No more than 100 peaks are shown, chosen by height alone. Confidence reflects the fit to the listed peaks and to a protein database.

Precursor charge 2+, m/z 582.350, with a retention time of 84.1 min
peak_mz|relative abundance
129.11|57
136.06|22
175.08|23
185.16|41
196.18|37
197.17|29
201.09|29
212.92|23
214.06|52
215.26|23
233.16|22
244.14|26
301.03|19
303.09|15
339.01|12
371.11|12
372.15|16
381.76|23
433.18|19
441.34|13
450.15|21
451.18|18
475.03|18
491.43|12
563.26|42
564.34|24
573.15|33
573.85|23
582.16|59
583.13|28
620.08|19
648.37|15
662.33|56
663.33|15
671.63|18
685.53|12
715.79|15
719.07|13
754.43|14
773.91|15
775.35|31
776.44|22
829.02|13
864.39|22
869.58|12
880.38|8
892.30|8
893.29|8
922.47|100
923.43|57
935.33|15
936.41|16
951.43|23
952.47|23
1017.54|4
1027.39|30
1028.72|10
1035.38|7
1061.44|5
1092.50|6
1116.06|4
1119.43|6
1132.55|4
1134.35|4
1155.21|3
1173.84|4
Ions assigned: 175.08 = y1, 214.06 = a2, 303.09 = y2, 371.11 = b3-H2O, 372.15 = b3-NH3, 433.18 = y3-NH3, 450.15 = y3, 563.26 = y4, 573.15 = parent-H2O^2, 662.33 = y5, 663.33 = y5 M+1, 775.35 = y6, 922.47 = y7, 923.43 = y7 M+1, 1017.54 = y8-H2O
Best candidate: QIFIVLFQR, probability 0.99
PTMs: none | Molecular formula: C57H90N14O12 | Calculated mass: 1162.6863 Da | Bonds covered: 7 of 8 | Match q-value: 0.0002 | Precursor neutral mass: 1162.685 Da | Stretches of unproven order: Q1-I2

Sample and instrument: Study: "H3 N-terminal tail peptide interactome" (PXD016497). Taxonomy: Xenopus laevis. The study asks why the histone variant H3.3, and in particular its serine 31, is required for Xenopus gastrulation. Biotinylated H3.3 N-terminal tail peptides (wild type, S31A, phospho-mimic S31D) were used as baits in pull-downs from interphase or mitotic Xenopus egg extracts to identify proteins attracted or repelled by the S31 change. Conditions of this sample: material: egg extract; extract: biotinylated H3.3 N-terminal tail peptide pull-down, streptavidin beads. The digest was prepared with trypsin. Spectra were acquired by HCD fragmentation; the instrument was Orbitrap Fusion. Expect fragment mass errors of up to 0.5 m/z.